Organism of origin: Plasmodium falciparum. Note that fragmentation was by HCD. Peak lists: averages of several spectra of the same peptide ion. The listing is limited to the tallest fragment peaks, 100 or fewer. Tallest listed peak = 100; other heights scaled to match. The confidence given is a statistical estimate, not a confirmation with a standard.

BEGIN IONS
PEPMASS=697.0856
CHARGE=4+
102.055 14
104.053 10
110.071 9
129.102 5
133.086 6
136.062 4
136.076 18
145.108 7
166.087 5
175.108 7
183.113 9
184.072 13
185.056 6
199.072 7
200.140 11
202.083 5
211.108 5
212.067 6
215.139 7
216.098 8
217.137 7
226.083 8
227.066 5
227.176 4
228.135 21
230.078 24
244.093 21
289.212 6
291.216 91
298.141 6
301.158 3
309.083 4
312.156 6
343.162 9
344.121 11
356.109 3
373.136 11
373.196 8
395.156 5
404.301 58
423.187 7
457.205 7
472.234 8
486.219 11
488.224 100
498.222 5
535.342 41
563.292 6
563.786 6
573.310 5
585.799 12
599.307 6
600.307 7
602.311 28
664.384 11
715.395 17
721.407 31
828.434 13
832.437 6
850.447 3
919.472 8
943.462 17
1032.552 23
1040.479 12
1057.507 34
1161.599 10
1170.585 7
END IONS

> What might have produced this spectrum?
[+144.1021]-NNDILNDNILNEELS[+79.9663]EGEMIK[+144.1021]
Reliability: 99%

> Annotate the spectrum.
y1 291.216
y2 404.301
y3 535.342
y4 664.384
y5 721.407
y6 850.447
b2 373.196
b3 488.224
b6 828.434
b7 943.462
b8 1057.507
b9 1170.585
y6-H2O 832.437
y7-H3PO4 919.472
y8-H3PO4 1032.552
y9-H3PO4 1161.599
b8-NH3 1040.479
internal LN-CO 200.140
internal ND-CO 202.083
internal NE-CO 216.098
internal NE-H2O 226.083
internal IL 227.176
internal LN 228.135
internal ND 230.078
internal NE 244.093
internal NDI 343.162
internal NDN 344.121
internal NEE 373.136
internal LNDN 457.205
internal LNEE 486.219
E immonium 102.055
M immonium 104.053
tag ion 145.108